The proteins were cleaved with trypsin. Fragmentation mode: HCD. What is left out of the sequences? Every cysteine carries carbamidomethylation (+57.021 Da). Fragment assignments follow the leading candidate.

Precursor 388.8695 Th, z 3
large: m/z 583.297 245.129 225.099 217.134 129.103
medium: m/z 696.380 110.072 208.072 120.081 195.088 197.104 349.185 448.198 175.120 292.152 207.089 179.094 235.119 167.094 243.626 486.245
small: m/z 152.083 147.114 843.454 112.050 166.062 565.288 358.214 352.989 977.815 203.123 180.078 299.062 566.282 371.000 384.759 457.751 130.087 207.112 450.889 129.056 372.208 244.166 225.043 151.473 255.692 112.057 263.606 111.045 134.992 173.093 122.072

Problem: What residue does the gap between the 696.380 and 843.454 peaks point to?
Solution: The two peaks differ by 147.074; this matches phenylalanine (F), residue mass 147.068.

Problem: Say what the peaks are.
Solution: 110.072 [immonium H]; 120.081 [immonium F]; 175.120 [y1]; 197.104 [a2]; 207.089 [b2-H2O]; 217.134 [internal-PF-CO]; 225.099 [b2]; 235.119 [internal-HP]; 243.626 [y4++]; 245.129 [internal-PF]; 292.152 [y5++]; 349.185 [y3]; 358.214 [internal-PFL]; 486.245 [y4]; 565.288 [y5-H2O]; 583.297 [y5]; 696.380 [y6]; 843.454 [y7]

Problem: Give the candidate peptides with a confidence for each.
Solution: SHPFLPHSSR, very high

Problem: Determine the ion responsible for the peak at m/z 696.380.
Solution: The ion at m/z 696.380 is y6, corresponding to the last 6 residues (LPHSSR), charge 1+.

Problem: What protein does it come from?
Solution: ADP-ribosylation factor-like protein 17 (ARL17A, Q8IVW1), residues 121 to 130.

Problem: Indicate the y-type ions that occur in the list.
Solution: y1, y3, y4, y5, y6 and y7.